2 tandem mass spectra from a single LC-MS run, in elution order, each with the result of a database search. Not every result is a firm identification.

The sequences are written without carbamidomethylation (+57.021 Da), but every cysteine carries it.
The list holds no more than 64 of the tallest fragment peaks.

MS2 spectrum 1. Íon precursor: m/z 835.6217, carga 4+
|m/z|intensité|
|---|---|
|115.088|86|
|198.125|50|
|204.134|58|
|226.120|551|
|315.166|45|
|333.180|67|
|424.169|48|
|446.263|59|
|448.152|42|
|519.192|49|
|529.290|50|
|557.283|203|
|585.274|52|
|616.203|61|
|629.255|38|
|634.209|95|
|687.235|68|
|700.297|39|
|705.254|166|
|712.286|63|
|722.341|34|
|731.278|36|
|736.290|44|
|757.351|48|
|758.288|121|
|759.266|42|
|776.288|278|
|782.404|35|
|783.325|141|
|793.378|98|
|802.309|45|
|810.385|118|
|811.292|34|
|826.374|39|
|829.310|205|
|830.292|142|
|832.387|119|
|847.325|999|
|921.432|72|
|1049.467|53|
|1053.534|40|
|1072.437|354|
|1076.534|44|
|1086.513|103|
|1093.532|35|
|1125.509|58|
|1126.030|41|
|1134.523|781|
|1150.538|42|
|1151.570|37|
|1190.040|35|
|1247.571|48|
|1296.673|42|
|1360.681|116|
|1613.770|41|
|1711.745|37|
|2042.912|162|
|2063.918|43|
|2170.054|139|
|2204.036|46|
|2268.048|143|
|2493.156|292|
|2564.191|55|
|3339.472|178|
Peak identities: y2 +GK (204.13), y3 +E (333.18), y4 +L (446.26), y6 +M(ox)E (722.34), y7 +A (793.38), y8 +Q (921.43), y10 +TQ (1150.54), y12 +PL (1360.68), y15 +PSS(ph) (1711.75), y18 +PPH (2042.91), y21 +PGA (2268.05), y21++ (1134.52), y23 +PQ (2493.16), y24 +A (2564.19), b5 (519.19), b6 +D (634.21), b7 +A (705.25), b8 +A (776.29), b9 +A (847.33), b11 +PQ (1072.44), y3-H2O (315.17), y5-H2O (557.28), y12-CH4SO (1296.67), y15-H3PO4 (1613.77), y21-H3PO4 (2170.05), y21-CH4SO (2204.04), y21-H2O++ (1125.51), y21-NH3++ (1126.03), y22-NH3++ (1190.04), b6-H2O (616.20), b7-H2O (687.24), b8-CH4SO (712.29), b8-H2O (758.29), b8-NH3 (759.27), b9-CH4SO (783.33), b9-H2O (829.31), b9-NH3 (830.29), precursor (3339.47), int(PQ-CO) (198.13), int(PQ) (226.12), int(M(ox)DGQ) (448.15)
Best candidate: AM(ox)DGQDAAAPQPGAPPHPSS(ph)PLTQQAM(ox)ELEGK (confidence 0.75); alternatively AM(ox)DGQDAAAPQPGAPPHPS(ph)SPLTQQAM(ox)ELEGK (confidence 0.25)
Positional isomers that this scan does not fully resolve.

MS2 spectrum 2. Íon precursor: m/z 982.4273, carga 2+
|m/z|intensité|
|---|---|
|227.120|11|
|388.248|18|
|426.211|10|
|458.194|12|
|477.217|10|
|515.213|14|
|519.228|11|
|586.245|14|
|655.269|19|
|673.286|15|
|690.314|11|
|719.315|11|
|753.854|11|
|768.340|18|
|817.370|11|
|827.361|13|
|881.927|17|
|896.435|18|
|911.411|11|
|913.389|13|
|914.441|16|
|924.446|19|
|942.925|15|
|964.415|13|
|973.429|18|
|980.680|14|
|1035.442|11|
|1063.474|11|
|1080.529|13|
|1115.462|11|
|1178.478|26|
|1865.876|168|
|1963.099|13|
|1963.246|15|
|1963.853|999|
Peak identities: y3 +GRR (388.25), y9 (914.44), y11 +PS(ph) (1178.48), y15++ (753.85), b5 (458.19), b6 +G (515.21), b7 +A (586.25), b8 +S (673.29), y9-H2O (896.44), y11-H3PO4 (1080.53), b8-H2O (655.27), b9-H2O (768.34), precursor-H2O++ (973.43), precursor (1963.85)
Best candidate: (ac)-AASGEGASLPS(ph)PAGGEDGRR (confidence 0.90)

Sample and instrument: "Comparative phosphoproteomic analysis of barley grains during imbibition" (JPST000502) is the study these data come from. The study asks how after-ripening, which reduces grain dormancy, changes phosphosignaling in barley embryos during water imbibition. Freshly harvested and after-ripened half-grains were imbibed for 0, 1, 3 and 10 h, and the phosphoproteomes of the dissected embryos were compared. Sample conditions: organism: Hordeum vulgare; strain: Golden Promise; material: embryo; extract: phosphopeptide enrichment (HAMMOC, titania). The enzyme used for digestion was trypsin. Source instrument: TripleTOF 5600.